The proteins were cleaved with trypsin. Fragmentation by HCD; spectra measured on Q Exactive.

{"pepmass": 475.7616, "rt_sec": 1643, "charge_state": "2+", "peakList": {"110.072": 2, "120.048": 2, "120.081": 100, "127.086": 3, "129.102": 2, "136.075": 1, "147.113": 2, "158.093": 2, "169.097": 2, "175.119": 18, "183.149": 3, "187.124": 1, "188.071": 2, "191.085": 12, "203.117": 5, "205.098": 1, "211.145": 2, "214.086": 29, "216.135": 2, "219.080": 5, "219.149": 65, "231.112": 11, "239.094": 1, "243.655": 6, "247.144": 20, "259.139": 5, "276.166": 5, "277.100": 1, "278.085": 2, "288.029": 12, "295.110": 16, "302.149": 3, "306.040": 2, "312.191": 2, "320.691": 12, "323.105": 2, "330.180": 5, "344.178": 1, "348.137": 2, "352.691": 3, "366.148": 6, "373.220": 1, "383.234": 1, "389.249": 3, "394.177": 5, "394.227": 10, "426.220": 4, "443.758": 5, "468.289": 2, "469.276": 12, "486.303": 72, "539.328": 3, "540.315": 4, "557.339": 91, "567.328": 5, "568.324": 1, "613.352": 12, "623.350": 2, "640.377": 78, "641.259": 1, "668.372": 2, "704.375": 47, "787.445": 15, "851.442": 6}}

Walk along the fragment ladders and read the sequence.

The neutral mass of the precursor (m/z 475.7616, 2+) is 949.509 Da.

Starting from water plus a proton (19.018), the y series reads from the C-terminus:
y1 175.119: +156.101 = R
y2 276.166: +101.047 = T
y3 389.249: +113.083 = L/I
y4 486.303: +97.054 = P
y5 557.339: +71.036 = A
y6 704.375: +147.036 = M(+15.99)
y7 851.442: +147.067 = F
Step from the last y ion to MH+: 99.07 = V

Series: b; read from: N-terminus; start: a proton (1.007):
b2 247.144: +246.137 = a gap that fits F + V (order open)
b3 394.177: +147.033 = M(+15.99)

VFM[Oxidation]APLTR is the matched peptide, and its calculated mass is 949.506 Da. The mass differences alone cannot distinguish L from I.

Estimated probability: 99%
Ions assigned: 120.081 -> imm. F | 158.093 -> y1-NH3 | 169.097 -> int AP | 175.119 -> y1 | 183.149 -> int PL-CO | 191.085 -> int M[Oxidation]A-CO | 211.145 -> int PL | 219.080 -> int M[Oxidation]A | 219.149 -> a2 | 243.655 -> y4++ | 247.144 -> b2 | 259.139 -> y2-NH3 | 276.166 -> y2 | 295.110 -> int FM[Oxidation] | 312.191 -> int PLT | 320.691 -> y6-CH4SO++ | 330.180 -> b3-CH4SO | 344.178 -> y6-NH3++ | 352.691 -> y6++ | 366.148 -> int FM[Oxidation]A | 389.249 -> y3 | 394.177 -> b3 | 394.227 -> y7-CH4SO++ | 426.220 -> y7++ | 443.758 -> prec-CH4SO++ | 468.289 -> y4-H2O | 469.276 -> y4-NH3 | 486.303 -> y4 | 539.328 -> y5-H2O | 540.315 -> y5-NH3 | 557.339 -> y5 | 640.377 -> y6-CH4SO | 704.375 -> y6 | 787.445 -> y7-CH4SO | 851.442 -> y7